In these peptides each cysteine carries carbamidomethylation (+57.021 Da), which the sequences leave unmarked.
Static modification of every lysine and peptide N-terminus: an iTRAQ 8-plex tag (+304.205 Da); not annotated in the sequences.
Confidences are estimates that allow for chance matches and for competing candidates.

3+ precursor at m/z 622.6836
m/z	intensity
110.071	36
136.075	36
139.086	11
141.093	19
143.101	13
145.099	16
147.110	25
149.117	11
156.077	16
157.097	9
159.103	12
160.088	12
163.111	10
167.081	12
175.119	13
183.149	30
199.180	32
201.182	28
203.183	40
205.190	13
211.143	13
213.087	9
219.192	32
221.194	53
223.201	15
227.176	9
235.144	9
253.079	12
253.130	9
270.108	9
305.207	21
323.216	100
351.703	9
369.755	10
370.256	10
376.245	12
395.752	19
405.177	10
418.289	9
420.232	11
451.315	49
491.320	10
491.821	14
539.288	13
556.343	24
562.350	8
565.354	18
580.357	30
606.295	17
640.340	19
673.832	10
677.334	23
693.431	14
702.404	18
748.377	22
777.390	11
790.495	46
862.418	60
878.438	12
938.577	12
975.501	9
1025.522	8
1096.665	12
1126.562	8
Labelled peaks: 376.25 [b1] | 395.75 [y4^2] | 451.32 [y1] | 562.35 [y2-H2O] | 580.36 [y2] | 606.30 [b3] | 677.33 [b4] | 693.43 [y3] | 748.38 [b5] | 790.50 [y4] | 862.42 [b6] | 975.50 [b7]
Best hit: ADDAANLTPLEK
Chance of being right: 0.99
Modifications: only the fixed ones; Elemental formula: C67[13C]14H136N20[15N]2O27; Error: -3.5 ppm; Explained intensity: 25%; Cleavages seen: 10 of 11; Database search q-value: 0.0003; From protein: Uncharacterized protein (C7M84_023192, A0A423U4K6); Order taken from the database: none

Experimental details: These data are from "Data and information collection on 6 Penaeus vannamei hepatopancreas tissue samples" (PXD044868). The sample is from Penaeus vannamei. Sample conditions: material: hepatopancreas; treatment: white spot syndrome virus infection; time: 12 h post infection. Peptides were produced with trypsin as the protease. The peptides were measured on Q Exactive HF.